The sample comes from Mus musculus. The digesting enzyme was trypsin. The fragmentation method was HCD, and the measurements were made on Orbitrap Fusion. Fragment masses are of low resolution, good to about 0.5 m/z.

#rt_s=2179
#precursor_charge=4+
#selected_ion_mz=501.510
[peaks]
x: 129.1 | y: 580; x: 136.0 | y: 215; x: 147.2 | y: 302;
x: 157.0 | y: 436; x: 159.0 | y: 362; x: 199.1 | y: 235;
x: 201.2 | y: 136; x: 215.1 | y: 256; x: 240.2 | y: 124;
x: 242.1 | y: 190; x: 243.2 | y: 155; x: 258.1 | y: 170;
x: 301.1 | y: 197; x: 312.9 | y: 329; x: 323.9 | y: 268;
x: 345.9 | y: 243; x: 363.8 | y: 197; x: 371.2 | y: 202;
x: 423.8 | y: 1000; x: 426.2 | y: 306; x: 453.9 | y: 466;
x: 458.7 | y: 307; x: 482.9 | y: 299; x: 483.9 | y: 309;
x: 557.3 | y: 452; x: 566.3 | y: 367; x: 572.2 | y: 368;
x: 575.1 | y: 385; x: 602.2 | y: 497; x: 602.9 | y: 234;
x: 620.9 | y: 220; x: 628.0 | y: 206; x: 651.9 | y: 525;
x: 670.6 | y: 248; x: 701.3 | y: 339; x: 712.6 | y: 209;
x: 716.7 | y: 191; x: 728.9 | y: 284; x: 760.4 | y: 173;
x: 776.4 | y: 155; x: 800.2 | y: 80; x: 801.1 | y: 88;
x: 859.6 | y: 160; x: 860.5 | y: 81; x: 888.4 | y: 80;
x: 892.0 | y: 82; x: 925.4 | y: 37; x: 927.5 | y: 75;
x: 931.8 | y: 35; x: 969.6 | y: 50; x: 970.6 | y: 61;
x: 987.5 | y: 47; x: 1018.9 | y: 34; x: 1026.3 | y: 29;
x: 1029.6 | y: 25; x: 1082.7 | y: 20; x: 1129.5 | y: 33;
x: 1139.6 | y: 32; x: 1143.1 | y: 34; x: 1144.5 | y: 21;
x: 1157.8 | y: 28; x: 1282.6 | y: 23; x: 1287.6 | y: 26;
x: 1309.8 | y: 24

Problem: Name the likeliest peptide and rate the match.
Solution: HTGYLEVSEQSQELVRK
Conf.: near certain, 99%
Could also be: none close

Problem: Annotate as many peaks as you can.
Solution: y1+ 147.2; y4++ 258.1; y7+ 859.6; y8+ 987.5; y10++ 602.2; y11++ 651.9; y12++ 716.7; b5+ 572.2; b6+ 701.3; b7+ 800.2; b10+ 1144.5; y1-H2O+ 129.1; y8-H2O+ 969.6; y8-NH3+ 970.6; imm(Y) 136.0; y7+ 13C 860.5

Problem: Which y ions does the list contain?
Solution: y1, y4, y7, y8, y10, y11 and y12.

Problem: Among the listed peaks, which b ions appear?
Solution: b5, b6, b7 and b10.